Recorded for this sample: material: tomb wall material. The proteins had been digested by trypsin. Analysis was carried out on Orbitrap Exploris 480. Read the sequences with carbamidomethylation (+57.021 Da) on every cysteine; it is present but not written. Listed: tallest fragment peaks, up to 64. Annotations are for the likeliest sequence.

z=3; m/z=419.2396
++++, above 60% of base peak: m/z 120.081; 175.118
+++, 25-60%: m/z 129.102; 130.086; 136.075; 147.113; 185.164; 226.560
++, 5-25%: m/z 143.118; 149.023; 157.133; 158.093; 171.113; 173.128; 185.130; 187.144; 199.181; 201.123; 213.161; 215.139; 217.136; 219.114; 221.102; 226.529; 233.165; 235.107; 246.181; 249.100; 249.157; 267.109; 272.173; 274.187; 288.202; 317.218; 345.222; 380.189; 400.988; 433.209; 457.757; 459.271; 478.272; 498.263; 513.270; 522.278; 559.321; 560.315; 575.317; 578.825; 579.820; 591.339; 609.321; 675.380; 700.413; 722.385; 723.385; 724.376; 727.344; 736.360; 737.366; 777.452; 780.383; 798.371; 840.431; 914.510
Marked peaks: 147.11 = y(1) +K | 246.18 = y(2) +V | 317.22 = y(3) +A | 777.45 = y(7) | 914.51 = y(8) +H | 457.76 = y(8)++ | 522.28 = y(9)++ +E | 578.83 = y(10)++ +I | 213.16 = b(2) +VI | 840.43 = b(7) | 129.10 = y(1)-H2O | 130.09 = y(1)-NH3 | 513.27 = y(9)-H2O++ | 560.32 = b(5)-H2O | 185.16 = a(2) | 433.21 = internal DFVA | 120.08 = Imm-F
Call: VIEHVDFVAVK
Confidence: 99%
Mods: none; Formula: C59H94N14O16; Error: -0.2 ppm; Precursor neutral mass: 1254.697 Da; Order taken from the database: V5-F7